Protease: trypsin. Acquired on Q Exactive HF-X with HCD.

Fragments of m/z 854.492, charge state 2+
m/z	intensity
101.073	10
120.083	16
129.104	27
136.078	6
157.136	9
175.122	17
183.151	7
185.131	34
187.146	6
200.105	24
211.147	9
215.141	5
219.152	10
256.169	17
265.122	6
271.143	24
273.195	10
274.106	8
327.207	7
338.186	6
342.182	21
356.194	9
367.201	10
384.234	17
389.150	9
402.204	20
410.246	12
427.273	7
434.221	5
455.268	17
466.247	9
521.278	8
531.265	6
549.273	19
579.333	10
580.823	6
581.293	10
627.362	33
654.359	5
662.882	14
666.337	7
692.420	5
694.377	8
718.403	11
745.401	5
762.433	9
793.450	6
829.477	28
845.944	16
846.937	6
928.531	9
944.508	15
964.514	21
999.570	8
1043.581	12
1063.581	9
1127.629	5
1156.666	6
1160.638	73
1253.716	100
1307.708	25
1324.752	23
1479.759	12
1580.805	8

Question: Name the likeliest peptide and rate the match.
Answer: LAAQAPIVDHILQYR, 0.99

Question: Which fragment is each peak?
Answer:
- imm(Q), 101.073
- imm(Y), 136.078
- a2, 157.136
- y1, 175.122
- PI-CO internal, 183.151
- b2, 185.131
- AQ internal, 200.105
- PI internal, 211.147
- b3, 256.169
- AAQ internal, 271.143
- y2, 338.186
- AAQA internal, 342.182
- b4-NH3, 367.201
- QAPI internal, 410.246
- a5, 427.273
- b5, 455.268
- y3, 466.247
- y4, 579.333
- y10++, 627.362
- y11++, 662.882
- y5, 692.420
- y12-NH3++, 718.403
- y13++, 762.433
- y6, 829.477
- y7, 944.508
- y8, 1043.581
- y9, 1156.666
- y10, 1253.716
- y11, 1324.752
Looks chimeric with: KTGDFPVGNVIFMQR, 2+, precursor 854.95. Ions: b4 402.204, y3 434.221, b5 549.273, y4 581.293, y5 694.377, b7 745.401, y6 793.450, y8 964.514, y9 1063.581, y10 1160.638, y11 1307.708, y13 1479.759, y14 1580.805